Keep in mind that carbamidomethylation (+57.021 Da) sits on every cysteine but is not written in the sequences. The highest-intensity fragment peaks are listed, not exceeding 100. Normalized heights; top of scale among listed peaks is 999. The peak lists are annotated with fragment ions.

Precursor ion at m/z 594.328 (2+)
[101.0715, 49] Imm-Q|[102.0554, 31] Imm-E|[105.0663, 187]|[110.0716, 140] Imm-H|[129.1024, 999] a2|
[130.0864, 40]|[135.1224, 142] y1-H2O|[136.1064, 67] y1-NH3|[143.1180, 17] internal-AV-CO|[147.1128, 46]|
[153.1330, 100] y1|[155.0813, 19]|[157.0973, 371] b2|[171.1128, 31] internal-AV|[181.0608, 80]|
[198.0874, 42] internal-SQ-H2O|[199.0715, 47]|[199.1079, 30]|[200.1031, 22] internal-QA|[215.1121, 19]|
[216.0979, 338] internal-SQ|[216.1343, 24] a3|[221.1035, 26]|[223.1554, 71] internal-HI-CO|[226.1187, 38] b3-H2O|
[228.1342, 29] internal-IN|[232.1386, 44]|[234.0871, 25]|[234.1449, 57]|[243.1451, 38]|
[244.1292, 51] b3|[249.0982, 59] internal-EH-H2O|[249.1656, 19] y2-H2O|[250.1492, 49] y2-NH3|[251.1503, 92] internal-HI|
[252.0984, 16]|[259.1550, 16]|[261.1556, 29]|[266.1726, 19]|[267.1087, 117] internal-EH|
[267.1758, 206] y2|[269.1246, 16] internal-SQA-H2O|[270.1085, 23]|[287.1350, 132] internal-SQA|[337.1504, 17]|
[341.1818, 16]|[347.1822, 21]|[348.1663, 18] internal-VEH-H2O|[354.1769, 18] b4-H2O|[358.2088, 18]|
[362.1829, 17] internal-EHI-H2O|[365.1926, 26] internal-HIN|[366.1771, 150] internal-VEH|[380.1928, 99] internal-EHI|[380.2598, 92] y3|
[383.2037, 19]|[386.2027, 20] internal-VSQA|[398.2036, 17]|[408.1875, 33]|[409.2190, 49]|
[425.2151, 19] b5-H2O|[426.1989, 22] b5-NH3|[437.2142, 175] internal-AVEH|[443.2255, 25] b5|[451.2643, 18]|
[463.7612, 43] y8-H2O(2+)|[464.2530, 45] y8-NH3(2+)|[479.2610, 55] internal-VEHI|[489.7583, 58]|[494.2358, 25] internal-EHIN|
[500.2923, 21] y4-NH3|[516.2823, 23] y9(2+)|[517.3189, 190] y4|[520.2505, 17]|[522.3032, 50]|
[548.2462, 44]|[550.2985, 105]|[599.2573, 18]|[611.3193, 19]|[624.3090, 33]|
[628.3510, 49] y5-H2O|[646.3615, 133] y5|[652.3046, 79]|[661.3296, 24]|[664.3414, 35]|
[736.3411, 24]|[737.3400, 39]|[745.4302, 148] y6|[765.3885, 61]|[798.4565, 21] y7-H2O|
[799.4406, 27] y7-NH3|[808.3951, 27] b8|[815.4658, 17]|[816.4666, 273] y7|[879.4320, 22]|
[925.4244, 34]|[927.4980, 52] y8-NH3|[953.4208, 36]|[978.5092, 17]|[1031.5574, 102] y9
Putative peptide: GVSQAVEHINK[Label:13C(6)]
Reliability: confident
Modified residues: a heavy SILAC label on K11 | Formula: C44[13C]6H84N16O17 | Monoisotopic mass: 1186.6402 Da | Matched intensity: 75% | Bonds covered: 9 of 10 | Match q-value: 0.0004 | Precursor neutral mass: 1186.641 Da

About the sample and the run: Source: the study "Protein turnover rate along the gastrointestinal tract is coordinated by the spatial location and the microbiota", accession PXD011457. Organism(s): Mus musculus. Sample conditions: treatment: germ-free. The proteins underwent trypsin digestion. The spectra were recorded with HCD fragmentation.